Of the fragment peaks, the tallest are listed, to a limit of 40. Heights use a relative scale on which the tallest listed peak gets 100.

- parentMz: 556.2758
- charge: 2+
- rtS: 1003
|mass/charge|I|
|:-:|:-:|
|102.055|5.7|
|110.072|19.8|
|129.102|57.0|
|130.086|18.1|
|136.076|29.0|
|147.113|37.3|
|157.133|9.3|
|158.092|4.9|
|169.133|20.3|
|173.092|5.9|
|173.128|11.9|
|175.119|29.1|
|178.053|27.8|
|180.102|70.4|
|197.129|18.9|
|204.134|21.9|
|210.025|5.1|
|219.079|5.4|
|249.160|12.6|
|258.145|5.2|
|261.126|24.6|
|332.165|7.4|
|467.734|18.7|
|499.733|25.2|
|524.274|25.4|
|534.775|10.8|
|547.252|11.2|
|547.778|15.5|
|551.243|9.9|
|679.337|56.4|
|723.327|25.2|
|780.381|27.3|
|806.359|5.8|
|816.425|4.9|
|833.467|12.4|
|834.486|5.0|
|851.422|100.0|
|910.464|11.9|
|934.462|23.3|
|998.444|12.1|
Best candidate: IM[Oxidation]ATPEQVGK, carrying a sodium ion in place of a proton (+21.982 Da) at an undetermined site
Chance of being right: 90%
Protein match: X-ray repair cross-complementing protein 6 (XRCC6, P12956) | Protein's organism: Homo sapiens
Peak identities:
y(1)-H2O	129.10
y(1)-NH3	130.09
y(1)	147.11
b(2)-CH4SO	197.13
y(2)	204.13
b(2)	261.13
b(3)	332.17
y(9)-CH4SO++	467.73
y(9)++	499.73
precursor-CH4SO++	524.27
y(6)	679.34
y(7)	780.38
y(8)	851.42
y(9)-CH4SO	934.46

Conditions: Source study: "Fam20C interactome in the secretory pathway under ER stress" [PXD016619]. The sample was taken from Homo sapiens. The sample: strain: HepG2; material: cells; genotype: FLAG-tagged Fam20C overexpression; extract: anti-FLAG immunoprecipitation, in-gel digest. Digestion of the proteins employed trypsin. For these measurements the instrument was Q Exactive and fragmentation was done by HCD.